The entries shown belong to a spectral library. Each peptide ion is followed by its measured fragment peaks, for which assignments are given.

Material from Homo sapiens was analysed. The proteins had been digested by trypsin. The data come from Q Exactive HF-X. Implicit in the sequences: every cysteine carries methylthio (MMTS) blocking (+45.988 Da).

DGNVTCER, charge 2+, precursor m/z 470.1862
101.071|5
102.055|6 "imm E"
110.071|12
112.050|5
112.087|10 "imm R-NH3"
113.071|6
115.086|8
116.071|10
120.081|9
127.050|25
127.086|5
129.102|22
130.086|9
136.074|4
141.102|8
145.061|28 "a2"
147.112|8
156.113|5
157.108|6 "y1-H2O"
158.093|27 "y1-NH3"
167.081|10
169.096|12
172.071|14 "int GN"
173.056|38 "b2"
175.102|6
175.119|100 "y1"
183.112|6 "int VT-H2O"
185.092|8
186.124|27 "int NV-CO"
197.126|6
201.123|5 "int VT"
214.118|5 "int NV"
223.057|5 "int TC-CO"
223.080|4
223.156|4
224.066|10
226.118|14
227.164|4
227.184|39
229.128|4
232.140|6
244.164|8
251.052|8 "int TC"
254.120|3
257.125|4
269.087|18 "b3-H2O"
269.124|11
271.176|6
279.048|10 "int CE"
287.098|35 "b3"
287.134|10 "y2-NH3"
298.140|5
298.480|4
304.161|13 "y2"
306.109|6
312.177|6
323.134|9
337.154|5
341.146|6
355.163|6
436.130|9 "y3-NH3"
453.158|56 "y3"
474.232|4
510.183|6
536.195|5 "y4-H2O"
537.181|7 "y4-NH3"
554.206|98 "y4"
578.475|4
635.265|7 "y5-H2O"
653.275|40 "y5"
663.255|4
671.591|4
678.337|6
707.333|5
748.851|4
750.282|7
751.300|6
767.310|7 "y6"
807.311|4 "y7-NH3"
817.305|4
834.317|5
835.312|6
P(correct): 99%

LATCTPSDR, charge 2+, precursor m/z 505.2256
110.072|33
120.081|38
129.102|78
136.075|33
147.113|28
157.133|40 "a2"
175.118|37 "y1"
179.393|16
185.127|33 "b2"
226.747|32
226.787|75
227.530|62
227.554|100
227.575|33
238.118|33
261.775|23
302.794|38
344.489|19
474.228|32 "y4"
567.009|22
590.321|27
724.274|25 "y6"
733.379|35
825.319|37 "y7"
842.165|20
P(correct): 98%

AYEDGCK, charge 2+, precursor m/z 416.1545
101.071|1
102.055|2 "imm E"
119.049|3
122.009|5
129.102|21 "y1-H2O"
130.050|1
130.087|14 "y1-NH3"
131.028|1
136.076|100 "imm Y"
147.044|1
147.113|19 "y1"
158.093|2
169.097|1
173.056|1 "int DG"
175.072|1
175.119|5
179.030|2
181.061|1
183.113|2
185.165|2
187.107|1
199.072|2
204.134|3
207.113|27 "a2"
226.155|1
226.891|5
227.066|8 "int ED-H2O"
230.096|1
235.108|1 "b2"
244.166|4
245.077|2 "int ED"
256.093|3
265.119|3 "int YE-CO"
271.142|1
273.156|1
274.187|7
284.089|2 "int EDG-H2O"
293.112|1 "int YE"
296.110|7 "y2"
302.098|3 "int EDG"
318.094|1
339.077|2
353.131|14 "y3"
468.158|5 "y4"
579.190|4 "y5-H2O"
597.204|2 "y5"
P(correct): 99%

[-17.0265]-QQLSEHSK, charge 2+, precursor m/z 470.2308
102.055|4 "imm E"
110.072|8 "imm H"
112.051|2
117.438|2
120.081|6
126.055|9
128.960|2
129.066|8
129.102|16 "y1-H2O"
130.086|10 "y1-NH3"
136.076|3
143.081|3
147.113|22 "y1"
156.077|3
158.092|3
167.117|5
174.612|2
175.119|15
195.113|11
199.108|12
212.102|3 "a2"
217.182|2
218.946|2
225.099|2
226.877|3
226.917|6
227.102|30
227.379|8
227.403|8
234.144|3 "y2"
240.097|7 "b2"
240.134|5
245.113|18
258.145|13
267.110|3
269.123|3
272.172|14
276.155|13
286.142|3
296.159|3
324.156|16
336.131|2 "int SEH-H2O"
337.188|3
342.166|66
354.138|3 "int SEH"
354.190|2
355.197|8
371.203|3 "y3"
373.208|100
375.236|4
381.180|4
452.250|13
461.242|5
548.850|2
587.277|4 "y5"
591.310|3
598.307|6
667.322|4
700.364|3 "y6"
713.331|4
771.357|2
P(correct): 98%